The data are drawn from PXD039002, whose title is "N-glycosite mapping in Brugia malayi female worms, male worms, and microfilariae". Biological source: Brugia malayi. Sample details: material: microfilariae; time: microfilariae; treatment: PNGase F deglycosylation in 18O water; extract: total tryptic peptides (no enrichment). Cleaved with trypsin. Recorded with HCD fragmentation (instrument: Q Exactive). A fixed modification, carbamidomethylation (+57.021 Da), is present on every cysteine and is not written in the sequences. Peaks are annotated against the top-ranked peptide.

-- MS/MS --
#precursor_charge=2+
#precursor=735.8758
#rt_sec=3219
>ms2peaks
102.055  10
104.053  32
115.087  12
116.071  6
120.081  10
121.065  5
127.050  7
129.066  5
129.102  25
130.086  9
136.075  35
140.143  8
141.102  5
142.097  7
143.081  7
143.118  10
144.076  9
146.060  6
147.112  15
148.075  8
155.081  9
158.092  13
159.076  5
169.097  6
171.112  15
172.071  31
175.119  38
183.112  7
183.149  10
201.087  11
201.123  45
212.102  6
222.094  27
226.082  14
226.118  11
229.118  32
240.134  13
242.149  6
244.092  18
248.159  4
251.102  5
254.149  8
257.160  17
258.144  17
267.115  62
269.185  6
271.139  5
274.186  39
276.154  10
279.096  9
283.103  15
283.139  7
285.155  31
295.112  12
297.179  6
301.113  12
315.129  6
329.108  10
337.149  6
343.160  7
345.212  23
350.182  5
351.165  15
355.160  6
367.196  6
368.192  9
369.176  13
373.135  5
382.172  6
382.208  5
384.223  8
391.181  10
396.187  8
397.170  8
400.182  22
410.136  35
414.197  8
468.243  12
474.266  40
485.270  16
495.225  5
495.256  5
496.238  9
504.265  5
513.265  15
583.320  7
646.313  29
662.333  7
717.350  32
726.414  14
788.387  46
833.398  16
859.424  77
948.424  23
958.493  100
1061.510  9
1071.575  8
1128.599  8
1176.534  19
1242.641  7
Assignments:
  102.055 E immonium
  158.092 y(1)-17
  175.119 y(1)
  201.123 a(2)
  229.118 b(2)
  242.149 int VAA
  244.092 int AGD
  257.160 y(2)-17
  271.139 int AAAG
  274.186 y(2)
  283.103 int ENG-18
  285.155 int NGI
  301.113 int ENG
  315.129 int AAGD
  343.160 b(3)
  373.135 int GDAE
  382.172 b(4)-18
  384.223 int NGIV
  400.182 b(4)
  414.197 int ENGI
  474.266 y(4)
  485.270 a(5)
  495.256 b(5)-18
  496.238 b(5)-17
  513.265 b(5)
  646.313 y(6)
  717.350 y(7)
  788.387 y(8)
  859.424 y(9)
  958.493 y(10)
  1071.575 y(11)
  1128.599 y(12)
  1242.641 y(13)
Candidates, best first:
1) VENGIVAAAGDAEVR	0.90
Molecular formula: C61H103N19O23
Precursor mass error: -7.0 ppm
Bonds covered: 11 of 14
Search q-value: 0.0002
Protein: Bm8320 (Bm8320, A0A0H5SE82)
Neutral mass: 1469.737 Da
Order not shown by the fragments: V1-E2, G10-D11, A12-E13